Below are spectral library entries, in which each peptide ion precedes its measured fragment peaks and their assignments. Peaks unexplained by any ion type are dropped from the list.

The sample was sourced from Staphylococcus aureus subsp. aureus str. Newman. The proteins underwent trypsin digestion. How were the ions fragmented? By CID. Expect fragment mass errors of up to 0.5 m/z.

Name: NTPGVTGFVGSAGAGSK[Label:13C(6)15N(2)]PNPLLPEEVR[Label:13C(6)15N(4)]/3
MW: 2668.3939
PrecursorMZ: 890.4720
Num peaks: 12
791.3 32 y15 2+
819.0 999 y25 3+
852.8 32 y26 3+
873.5 37 b9
899.2 25 y18 2+
1016.4 26 b22 2+
1022.3 29 y20 2+
1050.9 76 y21 2+
1101.3 136 y22 2+
1150.7 37 y23 2+
1179.6 72 y24 2+
1228.1 230 y25 2+
ID confidence: 0.99